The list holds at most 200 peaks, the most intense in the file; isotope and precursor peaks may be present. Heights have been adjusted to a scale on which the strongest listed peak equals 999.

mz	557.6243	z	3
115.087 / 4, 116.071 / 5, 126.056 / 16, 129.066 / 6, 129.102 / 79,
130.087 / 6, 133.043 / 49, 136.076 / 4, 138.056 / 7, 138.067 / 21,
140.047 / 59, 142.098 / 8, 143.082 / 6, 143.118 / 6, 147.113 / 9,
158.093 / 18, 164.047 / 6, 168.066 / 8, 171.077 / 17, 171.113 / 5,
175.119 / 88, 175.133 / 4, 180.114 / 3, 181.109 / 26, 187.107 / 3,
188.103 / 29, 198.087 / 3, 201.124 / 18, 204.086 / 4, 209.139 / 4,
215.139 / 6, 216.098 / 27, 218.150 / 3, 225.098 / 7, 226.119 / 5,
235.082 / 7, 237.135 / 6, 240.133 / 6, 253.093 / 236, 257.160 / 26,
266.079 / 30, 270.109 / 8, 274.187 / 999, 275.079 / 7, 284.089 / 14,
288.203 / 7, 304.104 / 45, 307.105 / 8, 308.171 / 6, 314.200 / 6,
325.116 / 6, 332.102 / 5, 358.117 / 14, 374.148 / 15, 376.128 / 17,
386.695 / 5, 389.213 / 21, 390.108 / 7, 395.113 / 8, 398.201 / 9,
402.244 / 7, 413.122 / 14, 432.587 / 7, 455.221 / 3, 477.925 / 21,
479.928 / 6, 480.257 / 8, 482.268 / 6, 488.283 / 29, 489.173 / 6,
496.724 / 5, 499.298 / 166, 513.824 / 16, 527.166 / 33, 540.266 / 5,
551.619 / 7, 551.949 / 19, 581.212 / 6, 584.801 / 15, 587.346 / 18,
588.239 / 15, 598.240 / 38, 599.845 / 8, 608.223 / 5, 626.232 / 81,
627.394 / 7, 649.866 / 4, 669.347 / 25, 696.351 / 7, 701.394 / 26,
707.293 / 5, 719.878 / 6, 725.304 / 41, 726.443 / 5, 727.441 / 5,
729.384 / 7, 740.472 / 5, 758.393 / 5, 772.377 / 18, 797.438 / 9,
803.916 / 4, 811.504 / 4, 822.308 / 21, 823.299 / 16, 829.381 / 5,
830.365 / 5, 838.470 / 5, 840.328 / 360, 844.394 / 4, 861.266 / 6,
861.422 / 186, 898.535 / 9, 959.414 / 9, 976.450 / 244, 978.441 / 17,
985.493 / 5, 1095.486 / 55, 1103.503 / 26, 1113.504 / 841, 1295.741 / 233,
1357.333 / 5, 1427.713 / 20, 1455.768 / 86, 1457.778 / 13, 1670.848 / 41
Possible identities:
#1 NTC(cam)PGDKSALKPGGLR, probability 90%
Mods: carbamidomethylation on C3
Calculated mass: 1669.8570 Da
Precursor mass error: -3.5 ppm
Share of listed intensity explained: 17%
Bond coverage: 10 of 15
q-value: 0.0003
Peak identities:
| m/z | ion |
|---|---|
| 175.119 | y1+ |
| 288.203 | y2+ |
| 402.244 | y4+ |
| 499.298 | y5+ |
| 627.394 | y6+ |
| 314.200 | y6++ |
| 740.472 | y7+ |
| 513.824 | y10++ |
| 599.845 | y12++ |
| 1295.741 | y13+ |
| 432.587 | y13+++ |
| 1455.768 | y14+ |
| 216.098 | b2+ |
| 376.128 | b3+ |
| 158.093 | y1-NH3+ |
| 482.268 | y5-NH3+ |
| 719.878 | y14-NH3++ |
| 198.087 | b2-H2O+ |
| 358.117 | b3-H2O+ |
| 188.103 | a2+ |
| 551.619 | p-H2O+++ |
| 551.949 | p-NH3+++ |
| 133.043 | imm C(cam) |

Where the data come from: The analysed material came from Nematostella vectensis. Enzymatic digestion was performed using trypsin. Recorded on Q Exactive. Multiply charged fragments may be listed at their singly charged m/z, since the data were charge-deconvoluted.